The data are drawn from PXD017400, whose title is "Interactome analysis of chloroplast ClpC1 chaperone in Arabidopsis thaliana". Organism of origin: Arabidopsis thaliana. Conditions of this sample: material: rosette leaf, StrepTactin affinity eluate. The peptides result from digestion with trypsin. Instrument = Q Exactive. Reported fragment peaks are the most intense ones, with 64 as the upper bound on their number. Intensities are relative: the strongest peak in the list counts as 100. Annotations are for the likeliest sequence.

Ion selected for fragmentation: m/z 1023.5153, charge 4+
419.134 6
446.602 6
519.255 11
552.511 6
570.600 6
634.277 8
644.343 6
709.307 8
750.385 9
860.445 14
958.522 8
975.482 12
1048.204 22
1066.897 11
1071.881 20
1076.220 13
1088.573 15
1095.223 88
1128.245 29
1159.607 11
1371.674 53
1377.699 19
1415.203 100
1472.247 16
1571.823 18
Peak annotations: 519.255 -> y5 | 634.277 -> y6 | 860.445 -> y8 | 975.482 -> y9 | 1088.573 -> y10 | 1159.607 -> y11 | 644.343 -> y12(2+) | 750.385 -> y14(2+) | 958.522 -> y17(2+) | 1371.674 -> y23(2+) | 1415.203 -> y24(2+) | 1095.223 -> y29(3+) | 1128.245 -> y30(3+) | 709.307 -> b6
Putative peptide: YTDESLVAAAQLSYQYISD(cam)RFLPDKAIDLIDEAGSR
Est. probability: 0.30
Alternative assignments: none of these, probability 0.70